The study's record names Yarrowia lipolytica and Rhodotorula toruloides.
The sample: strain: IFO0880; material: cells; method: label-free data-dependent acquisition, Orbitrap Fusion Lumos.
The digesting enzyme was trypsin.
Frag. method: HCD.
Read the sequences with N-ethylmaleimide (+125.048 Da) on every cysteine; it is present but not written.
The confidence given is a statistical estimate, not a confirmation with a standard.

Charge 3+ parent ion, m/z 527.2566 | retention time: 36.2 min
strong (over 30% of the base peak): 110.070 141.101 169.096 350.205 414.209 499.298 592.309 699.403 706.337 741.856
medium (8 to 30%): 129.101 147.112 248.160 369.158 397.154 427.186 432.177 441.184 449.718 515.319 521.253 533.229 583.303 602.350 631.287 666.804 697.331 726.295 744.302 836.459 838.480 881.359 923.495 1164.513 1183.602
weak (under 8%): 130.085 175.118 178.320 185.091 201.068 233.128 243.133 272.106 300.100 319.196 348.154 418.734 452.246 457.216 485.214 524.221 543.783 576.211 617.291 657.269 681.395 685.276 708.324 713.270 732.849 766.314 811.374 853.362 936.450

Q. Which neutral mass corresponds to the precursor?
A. A neutral mass of 1578.748 Da follows from (m/z − 1.00728) × 3.

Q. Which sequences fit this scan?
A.
  PACPYSHPSPVATK [almost certain]

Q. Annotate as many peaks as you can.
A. 110.07 [H immonium], 129.10 [y1-H2O+], 130.09 [y1-NH3+], 141.10 [a2+], 147.11 [y1+], 169.10 [b2+], 185.09 [PS internal], 248.16 [y2+], 272.11 [AC-CO internal], 300.10 [AC internal], 319.20 [y3+], 348.15 [PYS internal], 350.21 [y7++], 369.16 [a3+], 397.15 [b3+], 418.73 [y8++], 432.18 [b7-H2O++], 441.18 [b7++], 452.25 [PSPVA internal], 485.21 [PYSH internal], 515.32 [y5+], 521.25 [precursor-H2O+++], 524.22 [b9-H2O++], 533.23 [b9++], 543.78 [y10++], 576.21 [CPYS internal], 583.30 [y11-H2O++], 592.31 [y11++], 602.35 [y6+], 631.29 [b11++], 657.27 [b5+], 666.80 [b12++], 681.40 [y7-H2O+], 697.33 [y12-H2O++], 699.40 [y7+], 706.34 [y12++], 708.32 [b13-H2O++], 726.30 [b6-H2O+], 732.85 [y13-H2O++], 741.86 [y13++], 744.30 [b6+], 836.46 [y8+], 853.36 [a7+], 881.36 [b7+], 923.50 [y9+], 1183.60 [y11+]

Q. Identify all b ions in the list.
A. b2, b3, b5, b6, b7, b9, b11 and b12.

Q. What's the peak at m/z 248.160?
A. That peak, m/z 248.160, is y2+: the last 2 residues (TK), charge 1+.